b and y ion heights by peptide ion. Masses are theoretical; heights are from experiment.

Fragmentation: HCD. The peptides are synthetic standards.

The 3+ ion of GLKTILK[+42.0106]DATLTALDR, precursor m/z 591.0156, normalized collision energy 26
171.113 4 b2
175.119 8 y1
288.161 3 y5^2+
290.146 4 y2
299.208 3 b3
344.703 3 y6^2+
395.227 2 y7^2+
398.768 6 b7^2+
400.255 2 b4
403.230 15 y3
456.282 9 b8^2+
474.267 33 y4
491.800 6 b9^2+
513.340 9 b5
542.324 11 b10^2+
573.312 6 y10^2+
575.315 100 y5
626.424 22 b6
629.854 2 y11^2+
649.390 4 b12^2+
688.399 43 y6
741.451 7 b14^2+
789.446 41 y7
796.529 9 b7
800.967 6 y14^2+
860.484 9 y8
911.556 12 b8
975.511 19 y9
982.593 8 b9
1083.641 11 b10
1196.725 2 b11

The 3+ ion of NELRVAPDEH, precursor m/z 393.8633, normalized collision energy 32
156.077 100 y1
244.093 4 b2
249.103 49 y4^2+
257.143 3 b4^2+
284.622 1 y5^2+
285.119 39 y2
400.146 34 y3
412.206 7 y7^2+
468.749 16 y8^2+
497.199 83 y4
513.278 8 b4
533.270 6 y9^2+
568.236 7 y5
612.346 4 b5
667.305 1 y6
683.383 3 b6

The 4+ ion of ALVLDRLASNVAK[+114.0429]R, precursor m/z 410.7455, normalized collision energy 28
175.119 10 y1
185.128 34 b2
244.651 3 y3^2+
284.197 5 b3
294.185 10 y4^2+
334.708 4 b6^2+
417.257 31 y2
452.928 4 y11^3+
485.951 4 y12^3+
488.294 100 y3
564.833 3 y9^2+
587.362 18 y4
622.347 51 y10^2+
668.409 9 b6
678.889 63 y11^2+
701.405 8 y5
728.423 6 y12^2+
788.437 7 y6

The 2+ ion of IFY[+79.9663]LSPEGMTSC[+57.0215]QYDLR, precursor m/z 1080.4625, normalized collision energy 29
175.119 4 y1
261.160 16 b2
288.203 19 y2
504.189 76 b3
566.293 5 y4
617.273 22 b4
704.305 17 b5
728.813 17 y12^2+
772.329 4 y13^2+
854.383 6 y6
941.415 7 y7
1042.462 18 y8
1173.503 5 y9
1230.524 22 y10
1456.620 100 y12
1543.652 38 y13
1656.736 19 y14

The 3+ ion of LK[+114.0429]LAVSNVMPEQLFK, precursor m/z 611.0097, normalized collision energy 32
147.113 3 y1
294.181 4 y2
320.213 2 b5^2+
356.229 3 b2
363.729 1 b6^2+
381.213 19 y6^2+
407.265 4 y3
420.751 3 b7^2+
446.733 4 y7^2+
469.313 3 b3
470.285 3 b8^2+
535.324 7 y4
540.350 8 b4
584.331 1 b10^2+
639.419 15 b5
664.366 6 y5
726.451 7 b6
761.419 100 y6
840.494 41 b7
892.460 26 y7
939.562 20 b8
991.528 3 y8
1070.603 1 b9

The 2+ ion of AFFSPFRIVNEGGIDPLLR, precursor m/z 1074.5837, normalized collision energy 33
175.119 8 y1
219.113 1 b2
366.181 1 b3
498.340 100 y4
840.494 5 y8
1065.588 2 b9
1083.579 2 y10
1182.648 2 y11
1308.674 2 b11
1650.828 21 b15

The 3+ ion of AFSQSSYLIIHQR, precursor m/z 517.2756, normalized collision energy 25
175.119 1 y1
219.113 20 b2
220.622 1 y3^2+
277.164 2 y4^2+
303.178 5 y2
306.145 4 b3
333.706 2 y5^2+
390.248 1 y6^2+
440.236 13 y3
471.780 2 y7^2+
515.296 7 y8^2+
553.320 17 y4
558.812 30 y9^2+
622.841 11 y10^2+
666.357 100 y11^2+
739.891 5 y12^2+
779.489 6 y6
942.552 3 y7
1029.584 3 y8
1116.616 5 y9

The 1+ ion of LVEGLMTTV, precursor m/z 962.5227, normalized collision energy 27
320.182 14 y3
399.224 30 b4
451.222 21 y4
512.308 100 b5
643.348 66 b6
744.396 35 b7
750.370 24 y7
845.444 26 b8

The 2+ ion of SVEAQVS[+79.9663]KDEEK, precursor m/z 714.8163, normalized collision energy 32
147.113 32 y1
187.108 100 b2
276.155 30 y2
316.150 57 b3
387.187 46 b4
405.198 18 y3
515.246 11 b5
520.225 15 y4
557.245 18 y9^2+
614.314 4 b6
621.766 14 y10^2+
648.320 16 y5
671.300 4 y11^2+
815.318 15 y6
914.387 5 y7
1024.435 11 b9
1042.445 3 y8
1113.482 14 y9
1153.477 6 b10
1242.525 7 y10
1282.520 6 b11

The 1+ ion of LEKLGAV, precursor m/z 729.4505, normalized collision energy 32
118.086 2 y1
189.123 4 y2
243.134 22 b2
246.145 3 y3
359.229 5 y4
371.229 38 b3
484.313 100 b4
487.324 57 y5
541.334 27 b5
612.372 40 b6
616.366 9 y6

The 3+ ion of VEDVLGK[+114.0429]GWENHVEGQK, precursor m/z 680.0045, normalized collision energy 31
147.113 12 y1
229.118 51 b2
275.171 3 y2
332.193 24 y3
344.145 87 b3
349.185 2 y6^2+
406.206 3 y7^2+
443.214 19 b4
461.235 22 y4
470.728 1 y8^2+
556.298 4 b5
560.304 13 y5
563.767 3 y9^2+
592.278 19 y10^2+
614.304 1 b10^2+
697.363 11 y6
713.347 29 y11^2+
741.858 100 y12^2+
789.389 6 b13^2+
798.400 78 y13^2+
811.406 14 y7
847.934 22 y14^2+
855.457 2 b7
905.448 50 y15^2+
940.448 16 y8
969.969 18 y16^2+
1126.528 9 y9
1183.549 32 y10
1425.687 2 y11
1478.702 2 b12
1482.708 5 y12

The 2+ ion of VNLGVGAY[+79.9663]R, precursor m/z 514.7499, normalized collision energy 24
175.119 2 y1
214.119 72 b2
323.141 1 y5^2+
327.203 16 b3
384.224 20 b4
408.194 19 y7^2+
418.149 4 y2
465.216 7 y8^2+
483.293 11 b5
489.186 7 y3
546.207 100 y4
645.276 25 y5
702.297 88 y6
815.381 54 y7
929.424 9 y8